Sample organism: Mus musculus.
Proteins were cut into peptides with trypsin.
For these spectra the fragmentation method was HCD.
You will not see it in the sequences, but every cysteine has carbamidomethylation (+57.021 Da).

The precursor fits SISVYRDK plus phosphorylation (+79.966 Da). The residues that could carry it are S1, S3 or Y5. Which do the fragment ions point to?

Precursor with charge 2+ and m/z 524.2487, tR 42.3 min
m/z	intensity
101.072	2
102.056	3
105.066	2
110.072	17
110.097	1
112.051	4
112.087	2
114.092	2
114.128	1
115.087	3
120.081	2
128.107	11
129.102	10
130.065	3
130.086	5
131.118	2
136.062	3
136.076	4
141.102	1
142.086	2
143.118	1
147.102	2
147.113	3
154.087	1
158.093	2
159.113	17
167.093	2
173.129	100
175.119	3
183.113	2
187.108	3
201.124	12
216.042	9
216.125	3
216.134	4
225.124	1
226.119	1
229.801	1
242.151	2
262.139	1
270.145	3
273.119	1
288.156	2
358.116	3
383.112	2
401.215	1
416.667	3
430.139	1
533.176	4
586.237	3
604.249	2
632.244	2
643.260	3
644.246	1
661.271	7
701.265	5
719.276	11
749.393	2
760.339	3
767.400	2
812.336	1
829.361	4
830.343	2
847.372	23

Y5 carries the modification: SISVY(ph)RDK. Judged by b3 at 288.156, y4 at 661.271 and y5 at 760.339, the fit is to Y5 and not to S3. Y5, not S1, is consistent with b2 at 201.124, y4 at 661.271 and y6 at 847.372.

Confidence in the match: near certain, 98%
Ions assigned:
112.087,imm R-NH3
129.102,y1-H2O
130.086,y1-NH3
136.076,imm Y
147.113,y1
159.113,int. SV-CO
173.129,a2
183.113,b2-H2O
187.108,int. SV
201.124,b2
216.042,imm Y(ph)
262.139,y2
270.145,b3-H2O
288.156,b3
401.215,y3-NH3
430.139,int. SVY(ph)
586.237,int. SVY(ph)R
643.260,y4-H2O
644.246,y4-NH3
661.271,y4
760.339,y5
829.361,y6-H2O
830.343,y6-NH3
847.372,y6